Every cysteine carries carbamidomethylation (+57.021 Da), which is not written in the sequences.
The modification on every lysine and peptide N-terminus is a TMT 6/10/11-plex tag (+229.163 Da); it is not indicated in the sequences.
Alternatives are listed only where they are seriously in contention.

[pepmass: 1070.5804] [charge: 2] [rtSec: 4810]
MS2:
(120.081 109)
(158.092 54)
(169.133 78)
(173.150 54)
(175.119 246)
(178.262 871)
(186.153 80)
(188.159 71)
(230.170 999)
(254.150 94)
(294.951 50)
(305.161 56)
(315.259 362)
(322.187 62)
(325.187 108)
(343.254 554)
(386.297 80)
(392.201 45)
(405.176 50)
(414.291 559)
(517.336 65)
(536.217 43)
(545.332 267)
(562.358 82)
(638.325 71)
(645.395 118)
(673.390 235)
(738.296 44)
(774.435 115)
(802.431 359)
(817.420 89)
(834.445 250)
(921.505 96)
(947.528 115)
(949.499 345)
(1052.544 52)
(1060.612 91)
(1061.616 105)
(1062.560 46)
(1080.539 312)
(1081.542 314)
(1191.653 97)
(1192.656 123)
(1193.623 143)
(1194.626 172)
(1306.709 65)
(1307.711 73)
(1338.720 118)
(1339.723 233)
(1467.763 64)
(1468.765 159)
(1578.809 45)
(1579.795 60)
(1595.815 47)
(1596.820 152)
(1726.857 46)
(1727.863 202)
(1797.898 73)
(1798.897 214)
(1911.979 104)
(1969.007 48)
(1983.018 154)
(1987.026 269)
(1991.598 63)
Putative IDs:
  LAMQEFMILPVGASTFR, probability 0.99
Modified residues: only the fixed ones | Calculated mass: 2139.1423 Da | Mass error: +1.8 ppm | Matched intensity: 71% | Cleavages seen: 12 of 16 | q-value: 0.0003 | Precursor neutral mass: 2139.146 Da | Order taken from the database: P10-V11, G12-T15
Fragment annotation: imm F = 120.081, y1-NH3 = 158.092, y1 = 175.119, intact tag = 230.170, internal-PVG = 254.150, y2-NH3 = 305.161, a1 = 315.259, y2 = 322.187, internal-PVGA = 325.187, b1 = 343.254, a2 = 386.297, internal-FMI = 392.201, internal-QEF = 405.176, b2 = 414.291, a3 = 517.336, internal-MQEF = 536.217, b3 = 545.332, y6 = 638.325, a4 = 645.395, b4 = 673.390, a5 = 774.435, b5 = 802.431, y8-NH3 = 817.420, y8 = 834.445, a6 = 921.505, y9 = 947.528, b6 = 949.499, a7 = 1052.544, y10 = 1060.612, y10 iso1 = 1061.616, b7 = 1080.539, b7 iso1 = 1081.542, y11 = 1191.653, y11 iso1 = 1192.656, b8 = 1193.623, b8 iso1 = 1194.626, b9 = 1306.709, b9 iso1 = 1307.711, y12 = 1338.720, y13 = 1467.763, y14 = 1595.815, y15 = 1726.857, y16 = 1797.898

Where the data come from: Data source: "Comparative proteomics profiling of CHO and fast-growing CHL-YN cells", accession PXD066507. The sample analysed here came from Cricetulus griseus. Sample conditions: tmt channels: CHO-K1-IgG cells, CHL-YN-IgG cells, lung tissue (triplicates); fraction: 23. Protease for the digest: trypsin. Acquisition details: instrument Orbitrap Fusion Lumos, fragmentation HCD.